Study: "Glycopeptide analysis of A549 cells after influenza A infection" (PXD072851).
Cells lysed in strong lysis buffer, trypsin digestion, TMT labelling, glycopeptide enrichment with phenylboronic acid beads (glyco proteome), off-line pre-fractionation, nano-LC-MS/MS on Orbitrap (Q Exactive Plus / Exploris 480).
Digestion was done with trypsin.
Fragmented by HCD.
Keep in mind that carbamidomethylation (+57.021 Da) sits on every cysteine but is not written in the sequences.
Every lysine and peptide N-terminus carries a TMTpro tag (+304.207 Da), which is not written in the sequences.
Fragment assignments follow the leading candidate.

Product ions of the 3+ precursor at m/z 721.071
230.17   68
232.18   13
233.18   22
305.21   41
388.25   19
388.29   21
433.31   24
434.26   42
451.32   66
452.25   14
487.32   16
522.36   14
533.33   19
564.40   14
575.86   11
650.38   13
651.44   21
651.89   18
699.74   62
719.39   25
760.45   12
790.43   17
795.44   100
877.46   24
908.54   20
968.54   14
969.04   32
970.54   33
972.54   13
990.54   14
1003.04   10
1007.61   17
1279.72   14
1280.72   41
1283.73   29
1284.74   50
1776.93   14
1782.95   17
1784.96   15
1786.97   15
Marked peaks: 451.32 -> y1, 795.44 -> y4, 452.25 -> b1, 433.31 -> y1-H2O, 487.32 -> b2-CH4SO, 699.74 -> precursor-CH4SO+++, 305.21 -> tag ion
Best match: M(+15.99)VYYGKPSCK, strong, 90%
Elemental formula: C79[13C]21H160N16[15N]6O25S2 | Cleavages seen: 3 of 9 | From protein: Polynucleotide 5'-hydroxyl-kinase NOL9 (NOL9, Q5SY16) | Protein positions: 371-380 | Observed mass: 2160.191 Da